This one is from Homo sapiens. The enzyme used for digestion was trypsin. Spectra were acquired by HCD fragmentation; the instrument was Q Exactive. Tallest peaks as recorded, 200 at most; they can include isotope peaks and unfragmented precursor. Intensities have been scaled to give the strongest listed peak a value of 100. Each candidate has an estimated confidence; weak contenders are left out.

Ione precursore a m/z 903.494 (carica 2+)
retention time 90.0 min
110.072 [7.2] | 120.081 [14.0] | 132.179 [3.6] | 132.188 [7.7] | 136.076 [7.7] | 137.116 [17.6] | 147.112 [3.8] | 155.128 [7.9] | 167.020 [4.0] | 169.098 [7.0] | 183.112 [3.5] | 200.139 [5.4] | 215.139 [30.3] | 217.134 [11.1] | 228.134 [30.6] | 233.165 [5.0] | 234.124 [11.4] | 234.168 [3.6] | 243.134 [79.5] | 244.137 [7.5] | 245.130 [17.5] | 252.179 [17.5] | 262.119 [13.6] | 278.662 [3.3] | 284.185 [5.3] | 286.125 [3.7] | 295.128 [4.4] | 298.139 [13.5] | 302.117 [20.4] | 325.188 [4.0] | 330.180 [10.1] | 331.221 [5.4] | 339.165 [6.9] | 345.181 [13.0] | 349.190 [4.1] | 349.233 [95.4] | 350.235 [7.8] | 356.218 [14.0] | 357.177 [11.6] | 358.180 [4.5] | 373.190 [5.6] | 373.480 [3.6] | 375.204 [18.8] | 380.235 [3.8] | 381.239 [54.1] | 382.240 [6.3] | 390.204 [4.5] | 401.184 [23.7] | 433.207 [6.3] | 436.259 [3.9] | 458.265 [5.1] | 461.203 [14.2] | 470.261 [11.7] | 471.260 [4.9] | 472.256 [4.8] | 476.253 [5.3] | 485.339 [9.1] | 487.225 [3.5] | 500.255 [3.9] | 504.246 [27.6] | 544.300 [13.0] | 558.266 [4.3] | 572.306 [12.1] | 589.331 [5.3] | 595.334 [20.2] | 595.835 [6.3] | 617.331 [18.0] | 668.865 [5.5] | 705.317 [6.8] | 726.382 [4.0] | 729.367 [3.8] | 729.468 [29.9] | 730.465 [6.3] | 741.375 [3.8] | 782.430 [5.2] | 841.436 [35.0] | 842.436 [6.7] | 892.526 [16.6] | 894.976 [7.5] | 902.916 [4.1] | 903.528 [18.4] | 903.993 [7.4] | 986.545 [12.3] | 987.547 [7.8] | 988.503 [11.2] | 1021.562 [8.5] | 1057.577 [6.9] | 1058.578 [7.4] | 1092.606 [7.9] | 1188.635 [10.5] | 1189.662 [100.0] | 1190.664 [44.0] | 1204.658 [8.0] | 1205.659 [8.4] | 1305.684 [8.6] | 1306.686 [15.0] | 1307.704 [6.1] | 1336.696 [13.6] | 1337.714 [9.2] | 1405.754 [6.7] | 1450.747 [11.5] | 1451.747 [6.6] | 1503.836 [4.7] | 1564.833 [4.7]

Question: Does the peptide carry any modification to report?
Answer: Yes, as follows: a heavy SILAC label on K12 and a heavy SILAC label on K15.

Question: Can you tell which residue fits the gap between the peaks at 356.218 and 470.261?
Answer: A residue mass of 114.043, that of asparagine (N), matches the observed gap of 114.043.

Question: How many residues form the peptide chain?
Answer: 15 residues in total.

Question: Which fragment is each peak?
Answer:
  155.128 y1 +K[Label:13C(6)15N(2)]
  252.179 y2 +P
  349.233 y3 +P
  485.339 y4 +K[Label:13C(6)15N(2)]
  729.468 y6 +PF
  892.526 y7 +Y
  1021.562 y8 +E
  1092.606 y9 +A
  1189.662 y10 +P
  595.334 y10++
  668.865 y11++ +F
  1450.747 y12 +N
  782.430 y13++ +I
  243.134 b2 +IE
  356.218 b3 +I
  470.261 b4 +N
  617.331 b5 +F
  729.367 b12++
  137.116 y1-H2O
  234.168 y2-H2O
  331.221 y3-H2O
  215.139 a2
  589.331 a5
  894.976 precursor-NH3++
  169.098 internal-PA
  200.139 internal-IN-CO
  217.134 internal-FP-CO
  228.134 internal-IN
  234.124 internal-NF-CO
  245.130 internal-FP
  262.119 internal-NF
  284.185 internal-FK[Label:13C(6)15N(2)]
  298.139 internal-PAE
  339.165 internal-EIN-H2O
  357.177 internal-EIN
  375.204 internal-INF
  381.239 internal-PFK[Label:13C(6)15N(2)]
  461.203 internal-PAEY
  472.256 internal-INFP
  504.246 internal-EINF
  544.300 internal-YPFK[Label:13C(6)15N(2)]
  120.081 imm. F
  136.076 imm. Y
  244.137 b2 isotope
  350.235 y3 isotope
  358.180 internal-EIN isotope
  382.240 internal-PFK[Label:13C(6)15N(2)] isotope
  471.260 b4 isotope
  595.835 y10++ isotope
  730.465 y6 isotope
  1190.664 y10 isotope
  1451.747 y12 isotope

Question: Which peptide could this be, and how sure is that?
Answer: IEINFPAEYPFK[Label:13C(6)15N(2)]PPK[Label:13C(6)15N(2)] - near certain, 99%

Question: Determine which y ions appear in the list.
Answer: y1, y2, y3, y4, y6, y7, y8, y9, y10, y11, y12 and y13.

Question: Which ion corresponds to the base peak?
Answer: m/z 1189.662 is y10: the last 10 residues (PAEYPFKPPK), charge 1+.